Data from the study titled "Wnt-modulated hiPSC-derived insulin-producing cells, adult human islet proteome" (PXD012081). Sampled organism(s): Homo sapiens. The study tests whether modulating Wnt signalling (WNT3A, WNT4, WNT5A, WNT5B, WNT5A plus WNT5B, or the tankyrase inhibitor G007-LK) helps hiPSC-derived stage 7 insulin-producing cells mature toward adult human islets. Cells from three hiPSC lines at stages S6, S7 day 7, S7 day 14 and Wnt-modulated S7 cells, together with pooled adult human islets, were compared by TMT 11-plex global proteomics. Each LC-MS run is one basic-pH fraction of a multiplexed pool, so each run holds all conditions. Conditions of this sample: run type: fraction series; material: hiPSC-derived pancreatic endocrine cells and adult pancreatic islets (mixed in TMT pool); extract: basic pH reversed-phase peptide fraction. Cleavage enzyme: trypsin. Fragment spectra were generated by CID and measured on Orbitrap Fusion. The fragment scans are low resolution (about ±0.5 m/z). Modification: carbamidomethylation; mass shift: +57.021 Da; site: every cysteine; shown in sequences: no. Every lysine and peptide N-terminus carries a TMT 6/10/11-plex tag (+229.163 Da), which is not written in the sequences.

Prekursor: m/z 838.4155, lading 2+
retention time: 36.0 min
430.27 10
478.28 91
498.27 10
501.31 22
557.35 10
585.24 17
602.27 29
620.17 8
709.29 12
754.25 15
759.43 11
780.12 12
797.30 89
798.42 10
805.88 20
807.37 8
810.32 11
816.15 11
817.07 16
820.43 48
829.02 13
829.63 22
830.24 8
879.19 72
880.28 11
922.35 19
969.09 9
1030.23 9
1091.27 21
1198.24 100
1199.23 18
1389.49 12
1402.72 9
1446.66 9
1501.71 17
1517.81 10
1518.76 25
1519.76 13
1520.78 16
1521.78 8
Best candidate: GPNSPDTANDGFVR
Confidence in the match: 0.99
Modified residues: only the fixed ones; Bond coverage: 7 of 13; Measured neutral mass: 1674.816 Da; Specificity: one end was not made by the enzyme; Residues the ladder does not order: P2-N3, P5-D6, T7-D10, G11-F12
Assignments: y4 478.28, y8 879.19, y10 1091.27, y13 1389.49, b3 498.27, b4 585.24, b6 797.30, b10 1198.24, b12 1402.72, b13 1501.71, b6-NH3 780.12, a4 557.35, p-H2O^2 829.63, b6 13C 798.42, b10 13C 1199.23